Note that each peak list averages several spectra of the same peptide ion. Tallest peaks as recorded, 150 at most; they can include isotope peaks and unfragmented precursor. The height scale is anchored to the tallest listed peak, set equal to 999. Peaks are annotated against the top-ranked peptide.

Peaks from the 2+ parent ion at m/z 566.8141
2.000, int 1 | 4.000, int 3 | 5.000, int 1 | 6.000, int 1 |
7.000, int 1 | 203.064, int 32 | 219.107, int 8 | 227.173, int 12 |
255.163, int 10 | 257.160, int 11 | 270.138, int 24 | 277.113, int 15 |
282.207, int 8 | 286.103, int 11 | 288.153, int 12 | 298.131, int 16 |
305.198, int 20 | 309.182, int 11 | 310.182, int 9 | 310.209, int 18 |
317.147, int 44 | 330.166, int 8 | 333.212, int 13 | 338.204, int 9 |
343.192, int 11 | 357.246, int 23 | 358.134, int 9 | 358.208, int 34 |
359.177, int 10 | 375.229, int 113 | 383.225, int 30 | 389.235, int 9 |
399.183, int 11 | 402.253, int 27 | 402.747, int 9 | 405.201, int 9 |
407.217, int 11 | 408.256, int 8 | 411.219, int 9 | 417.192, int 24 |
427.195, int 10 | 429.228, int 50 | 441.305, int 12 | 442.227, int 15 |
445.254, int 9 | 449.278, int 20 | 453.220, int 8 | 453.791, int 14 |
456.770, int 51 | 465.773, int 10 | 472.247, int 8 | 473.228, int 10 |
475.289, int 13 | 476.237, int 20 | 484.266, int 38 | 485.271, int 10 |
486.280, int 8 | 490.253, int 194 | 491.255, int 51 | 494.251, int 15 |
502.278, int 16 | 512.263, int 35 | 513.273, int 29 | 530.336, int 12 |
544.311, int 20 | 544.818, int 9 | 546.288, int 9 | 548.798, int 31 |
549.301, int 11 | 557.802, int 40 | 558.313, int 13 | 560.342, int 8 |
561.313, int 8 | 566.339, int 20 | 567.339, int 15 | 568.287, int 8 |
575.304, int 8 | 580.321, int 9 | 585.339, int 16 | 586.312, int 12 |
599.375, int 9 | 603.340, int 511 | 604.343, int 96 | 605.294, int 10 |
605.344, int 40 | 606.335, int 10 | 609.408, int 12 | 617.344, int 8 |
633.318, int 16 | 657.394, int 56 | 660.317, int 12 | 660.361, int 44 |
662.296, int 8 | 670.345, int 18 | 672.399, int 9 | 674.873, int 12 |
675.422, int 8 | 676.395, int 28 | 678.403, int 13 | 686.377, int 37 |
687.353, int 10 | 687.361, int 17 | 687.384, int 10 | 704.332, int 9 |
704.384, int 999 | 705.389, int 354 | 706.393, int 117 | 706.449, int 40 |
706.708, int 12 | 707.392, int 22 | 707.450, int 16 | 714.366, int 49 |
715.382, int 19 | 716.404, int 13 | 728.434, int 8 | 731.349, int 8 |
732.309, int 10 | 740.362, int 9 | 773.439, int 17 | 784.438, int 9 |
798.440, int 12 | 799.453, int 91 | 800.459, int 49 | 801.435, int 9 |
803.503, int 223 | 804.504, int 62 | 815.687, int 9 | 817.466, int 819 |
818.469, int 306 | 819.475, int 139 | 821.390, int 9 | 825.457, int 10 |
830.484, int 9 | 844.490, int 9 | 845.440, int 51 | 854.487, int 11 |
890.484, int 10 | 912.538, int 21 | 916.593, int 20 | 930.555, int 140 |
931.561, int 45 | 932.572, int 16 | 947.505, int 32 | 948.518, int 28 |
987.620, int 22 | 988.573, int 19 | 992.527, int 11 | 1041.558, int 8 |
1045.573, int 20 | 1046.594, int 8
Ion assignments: 203.06 is b2, 227.17 is internal IL, 288.15 is a3, 298.13 is b3-H2O, 330.17 is internal TLD, 358.21 is y3-NH3, 375.23 is y3, 411.22 is b4-H2O, 417.19 is internal TLDS, 429.23 is b4, 441.31 is internal ILTL, 456.77 is y8-H2O^2+, 465.77 is y8^2+, 472.25 is y4-H2O, 473.23 is y4-NH3, 490.25 is y4, 491.26 is y4 iso1, 512.26 is b5-H2O, 557.80 is precursor-H2O^2+, 558.31 is precursor-H2O^2+ iso1, 586.31 is y5-NH3, 603.34 is y5, 604.34 is y5 iso1, 605.34 is y5 iso2, 686.38 is y6-H2O, 687.36 is y6-NH3, 687.38 is y6-H2O iso1, 704.38 is y6, 705.39 is y6 iso1, 706.39 is y6 iso2, 707.39 is y6 iso3, 740.36 is b7-H2O, 799.45 is y7-H2O, 800.46 is y7-H2O iso1, 817.47 is y7, 818.47 is y7 iso1, 819.48 is y7 iso2, 912.54 is y8-H2O, 930.56 is y8, 931.56 is y8 iso1, 932.57 is y8 iso2, 1045.57 is y9
Shortlist:
1. SDILTLDSIR - firm, 99%
Chemical formula: C48H85N13O18; Backbone bonds with an ion: 7 of 9; Order not shown by the fragments: S8-R10

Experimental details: Species of origin: Zea mays. MS2 fragmentation method: CID.